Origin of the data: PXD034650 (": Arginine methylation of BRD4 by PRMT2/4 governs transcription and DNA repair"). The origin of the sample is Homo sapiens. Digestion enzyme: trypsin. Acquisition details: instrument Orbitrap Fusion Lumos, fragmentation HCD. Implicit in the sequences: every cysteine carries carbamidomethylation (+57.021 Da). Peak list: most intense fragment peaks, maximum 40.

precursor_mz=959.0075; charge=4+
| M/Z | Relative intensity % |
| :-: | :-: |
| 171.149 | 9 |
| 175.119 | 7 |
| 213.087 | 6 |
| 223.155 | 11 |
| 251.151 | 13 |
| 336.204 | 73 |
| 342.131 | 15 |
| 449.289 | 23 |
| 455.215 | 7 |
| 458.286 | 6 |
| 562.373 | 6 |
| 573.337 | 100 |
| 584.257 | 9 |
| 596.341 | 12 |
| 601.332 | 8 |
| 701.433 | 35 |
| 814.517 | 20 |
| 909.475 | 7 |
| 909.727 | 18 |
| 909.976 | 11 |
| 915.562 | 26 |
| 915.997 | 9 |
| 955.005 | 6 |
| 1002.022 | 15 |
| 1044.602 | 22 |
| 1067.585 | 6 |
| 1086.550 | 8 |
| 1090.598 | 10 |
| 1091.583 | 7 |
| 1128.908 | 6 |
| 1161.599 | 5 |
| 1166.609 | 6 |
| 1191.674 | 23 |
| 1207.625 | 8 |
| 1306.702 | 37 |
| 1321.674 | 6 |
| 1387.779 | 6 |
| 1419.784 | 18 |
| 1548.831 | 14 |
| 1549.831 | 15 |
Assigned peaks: 573.337 y5, 336.204 b3, 1306.702 y11, 701.433 y6, 915.562 y8, 449.289 b4, 1191.674 y10, 1044.602 y9, 814.517 y7, 1419.784 y12, 909.727 y31(4+) 13C, 1549.831 y13 13C, 1002.022 y17(2+), 342.131 PDE internal, 1548.831 y13, 251.151 HI internal, 596.341 y10(2+), 909.976 y31(4+) 13C2, 223.155 HI-CO internal, 1090.598 b9, 915.997 b16(2+), 171.149 a2, 584.257 PDEIE internal, 1086.550 b19(2+), 1207.625 b21(2+), 175.119 y1, 455.215 PDEI internal, 909.475 y31(4+), 1321.674 b23(2+), 213.087 PD internal, 562.373 b5, 1128.908 y29(3+), 458.286 y8(2+), 1387.779 b12, 1166.609 y30(3+)
Possible identities:
#1 VVHIIQS[+27.9949]REPSLKNSNPDEIEIDFETLKPSTLR: 0.65
#2 VVHIIQSREPS[+27.9949]LKNSNPDEIEIDFETLKPSTLR: 0.10
#3 something else: 0.25
Same sequence; the site is what is uncertain.
Observed mass: 3832.001 Da